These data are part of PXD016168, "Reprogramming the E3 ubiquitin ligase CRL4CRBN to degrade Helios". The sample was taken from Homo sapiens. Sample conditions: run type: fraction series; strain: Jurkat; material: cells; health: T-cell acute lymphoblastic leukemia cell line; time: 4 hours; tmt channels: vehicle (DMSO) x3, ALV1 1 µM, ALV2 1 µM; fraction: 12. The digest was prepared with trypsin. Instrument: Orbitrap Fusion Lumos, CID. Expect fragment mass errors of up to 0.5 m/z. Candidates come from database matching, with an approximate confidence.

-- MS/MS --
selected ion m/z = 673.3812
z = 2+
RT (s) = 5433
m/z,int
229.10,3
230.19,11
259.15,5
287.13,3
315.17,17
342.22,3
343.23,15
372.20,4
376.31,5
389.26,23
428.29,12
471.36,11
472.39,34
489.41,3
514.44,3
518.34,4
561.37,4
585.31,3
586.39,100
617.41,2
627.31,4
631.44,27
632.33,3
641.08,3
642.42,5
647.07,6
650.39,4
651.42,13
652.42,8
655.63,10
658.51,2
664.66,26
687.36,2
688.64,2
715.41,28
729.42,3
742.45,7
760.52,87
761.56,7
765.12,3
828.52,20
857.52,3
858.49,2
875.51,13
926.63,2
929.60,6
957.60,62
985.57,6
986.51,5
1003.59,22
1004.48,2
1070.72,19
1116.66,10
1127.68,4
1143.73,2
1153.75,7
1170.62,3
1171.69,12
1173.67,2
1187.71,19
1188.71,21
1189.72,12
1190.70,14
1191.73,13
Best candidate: (+229.16)-LQDELELTR
ID confidence: 99%
Mods: a TMT 6/10/11-plex tag on the N-terminus
Molecular formula: C55[13C]4H101N14[15N]O20
Matched intensity: 67%
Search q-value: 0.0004
Protein's organism: Homo sapiens
Order taken from the database: none
Fragment annotation: 259.15 -> y(2)-NH3 | 315.17 -> a(1) | 343.23 -> b(1) | 389.26 -> y(3) | 471.36 -> b(2) | 518.34 -> y(4) | 586.39 -> b(3) | 631.44 -> y(5) | 632.33 -> y(5) M+1 | 664.66 -> prec-H2O++ | 715.41 -> b(4) | 742.45 -> y(6)-H2O | 760.52 -> y(6) | 761.56 -> y(6) M+1 | 828.52 -> b(5) | 857.52 -> y(7)-H2O | 875.51 -> y(7) | 929.60 -> a(6) | 957.60 -> b(6) | 985.57 -> y(8)-H2O | 1003.59 -> y(8) | 1004.48 -> y(8) M+1 | 1070.72 -> b(7) | 1143.73 -> a(8) | 1153.75 -> b(8)-H2O | 1171.69 -> b(8)